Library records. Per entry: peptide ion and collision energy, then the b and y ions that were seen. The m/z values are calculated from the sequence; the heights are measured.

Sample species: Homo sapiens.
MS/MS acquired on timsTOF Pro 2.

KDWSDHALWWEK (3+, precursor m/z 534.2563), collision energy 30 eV
244.13 819 b2
276.16 517 y2
385.17 157 b6²⁺
430.21 314 b3
462.23 651 y3
485.25 404 y7²⁺
517.24 292 b4
570.27 483 b9²⁺
586.28 573 y9²⁺
632.27 999 b5
648.31 539 y4
679.32 281 y10²⁺
727.83 292 b11²⁺
761.40 123 y5
832.44 157 y6
953.45 123 b8
969.49 123 y7
1084.52 270 y8
1139.53 640 b9
1171.55 517 y9

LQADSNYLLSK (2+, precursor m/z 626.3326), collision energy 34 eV
242.15 490 b2
313.19 110 b3
347.23 529 y3
428.21 649 b4
460.31 689 y4
623.38 100 y5
629.29 500 b6
737.42 729 y6
824.45 999 y7
905.44 290 b8
939.48 130 y8
1010.52 509 y9
1138.57 480 y10

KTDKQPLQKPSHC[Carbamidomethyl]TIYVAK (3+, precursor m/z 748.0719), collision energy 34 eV
473.27 855 b4
480.28 131 y4
534.31 959 b9²⁺
582.84 670 b10²⁺
588.30 408 y10²⁺
601.33 644 b5
694.41 473 y6
694.89 749 b12²⁺
811.47 670 b7
821.44 999 y14²⁺
881.97 631 b15²⁺
885.47 355 y15²⁺
939.53 276 b8
949.52 579 y16²⁺
963.50 171 b16²⁺
1007.03 289 y17²⁺
1048.55 736 b18²⁺
1057.56 355 y18²⁺
1175.59 145 y10

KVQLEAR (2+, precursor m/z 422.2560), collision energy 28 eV
246.16 758 y2
375.20 651 y3
488.28 705 y4
616.34 999 y5
715.41 437 y6

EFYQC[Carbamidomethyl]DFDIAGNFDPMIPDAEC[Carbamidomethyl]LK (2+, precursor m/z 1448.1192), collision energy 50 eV
420.23 569 y3
549.27 291 y4
832.39 999 y7
945.47 708 y8
1105.39 126 b8
1173.56 316 y10
1218.48 126 b9
1288.59 341 y11
1607.65 152 b13
1677.76 455 y15

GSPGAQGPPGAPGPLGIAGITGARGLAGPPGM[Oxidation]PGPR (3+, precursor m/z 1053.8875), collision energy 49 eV
272.17 370 y2
441.22 490 y9²⁺
533.28 999 y11²⁺
573.28 333 y5
639.84 379 y13²⁺
754.39 398 y16²⁺
839.45 657 y18²⁺
1367.71 250 b32²⁺

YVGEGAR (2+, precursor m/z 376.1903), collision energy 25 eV
303.18 243 y3
432.22 90 y4
449.20 198 b4
489.24 999 y5
588.31 459 y6

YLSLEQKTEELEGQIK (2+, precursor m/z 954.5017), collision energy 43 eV
277.15 252 b2
364.19 374 b3
388.26 321 y3
445.28 382 y4
477.27 287 b4
574.32 252 y5
687.40 96 y6
734.37 209 b6
816.45 434 y7
862.47 191 b7
945.49 321 y8
963.51 521 b8
1046.54 382 y9
1092.56 999 b9
1174.63 226 y10
1221.60 96 b10
1302.69 209 y11
1334.68 182 b11
1431.73 625 y12

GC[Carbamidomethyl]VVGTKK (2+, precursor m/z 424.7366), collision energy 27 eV
275.21 999 y2
317.13 470 b3
376.26 564 y3
433.28 940 y4
532.35 505 y5
631.41 447 y6

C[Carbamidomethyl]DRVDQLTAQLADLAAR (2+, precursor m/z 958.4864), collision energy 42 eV
430.28 500 y4
531.23 464 b4
616.34 285 y6
646.26 999 b5
1029.57 904 y10
1059.49 642 b9
1187.55 131 b10
1270.71 404 y12
1486.70 238 b13
1670.82 440 b15

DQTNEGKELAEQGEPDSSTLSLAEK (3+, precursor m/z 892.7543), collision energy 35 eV
347.19 311 y3
460.28 492 y4
543.76 253 b10²⁺
547.31 72 y5
574.30 999 y11²⁺
588.23 579 b5
608.28 369 b11²⁺
645.25 203 b6
672.31 217 b12²⁺
700.82 87 b13²⁺
731.36 290 y14²⁺
761.44 319 y7
765.34 680 b14²⁺
773.34 521 b7
795.88 376 y15²⁺
935.50 348 y9
1015.47 340 b9
1086.51 72 b10
1147.58 275 y11
1166.56 622 y22²⁺
1215.55 166 b11
1276.63 145 y12
1333.65 362 y13
1343.61 80 b12
1529.67 340 b14

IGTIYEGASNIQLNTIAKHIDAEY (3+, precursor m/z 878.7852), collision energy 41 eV
272.16 999 b3
385.24 453 b4
530.28 232 y9²⁺
548.31 139 b5
610.27 139 y5
1006.48 732 b10
1044.02 174 y19²⁺
1125.56 825 y20²⁺
1127.10 546 b21²⁺
1182.10 801 y21²⁺
1261.13 267 y23²⁺

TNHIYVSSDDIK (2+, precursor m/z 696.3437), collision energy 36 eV
260.20 470 y2
353.16 999 b3
466.24 693 b4
577.28 328 y5
629.30 171 b5
664.31 313 y6
763.38 529 y7
815.40 395 b7
926.45 529 y8
1017.46 82 b9
1039.53 559 y9
1132.49 194 b10
1176.59 209 y10
1245.57 194 b11